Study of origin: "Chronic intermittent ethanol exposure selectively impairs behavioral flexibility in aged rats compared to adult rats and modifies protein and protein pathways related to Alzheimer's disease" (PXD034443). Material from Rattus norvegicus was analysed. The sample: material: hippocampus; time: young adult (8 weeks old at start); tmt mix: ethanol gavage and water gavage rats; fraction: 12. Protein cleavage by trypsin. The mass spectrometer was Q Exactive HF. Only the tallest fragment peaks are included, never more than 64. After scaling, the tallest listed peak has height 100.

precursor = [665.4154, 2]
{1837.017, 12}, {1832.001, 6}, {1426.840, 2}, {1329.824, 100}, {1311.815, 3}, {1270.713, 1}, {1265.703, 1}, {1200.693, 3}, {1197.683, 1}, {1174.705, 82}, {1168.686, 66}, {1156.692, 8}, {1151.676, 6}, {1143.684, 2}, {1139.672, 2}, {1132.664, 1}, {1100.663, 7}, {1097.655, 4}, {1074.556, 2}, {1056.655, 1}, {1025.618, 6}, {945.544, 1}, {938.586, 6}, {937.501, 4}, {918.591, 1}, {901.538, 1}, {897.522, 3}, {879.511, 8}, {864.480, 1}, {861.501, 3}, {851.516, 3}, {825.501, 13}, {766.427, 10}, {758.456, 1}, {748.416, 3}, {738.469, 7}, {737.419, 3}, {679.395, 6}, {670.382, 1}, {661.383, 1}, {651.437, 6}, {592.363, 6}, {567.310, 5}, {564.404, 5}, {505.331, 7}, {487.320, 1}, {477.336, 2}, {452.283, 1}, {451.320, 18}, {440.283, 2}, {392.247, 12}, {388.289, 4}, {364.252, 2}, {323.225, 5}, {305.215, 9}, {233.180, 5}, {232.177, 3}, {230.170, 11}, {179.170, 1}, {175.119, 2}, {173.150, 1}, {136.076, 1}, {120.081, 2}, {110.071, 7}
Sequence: [TMTpro]-SLSSSLK[TMTpro]
Confidence in the match: 50%
Competing matches: [TMTpro]-SISSSLK[TMTpro] (confidence 50%)
Assignments (first sequence): whole tag = 305.215, a1+ = 364.252, b1+ = 392.247, y1+ = 451.320, a2+ = 477.336, b2-H2O+ = 487.320, b2+ = 505.331, y2+ = 564.404, b3+ = 592.363, y3+ = 651.437, b4-H2O+ = 661.383, b4+ = 679.395, y4+ = 738.469, b5-H2O+ = 748.416, b5+ = 766.427, y5+ = 825.501, a6+ = 851.516, b6-H2O+ = 861.501, b6+ = 879.511, y6+ = 938.586, precursor+ = 1329.824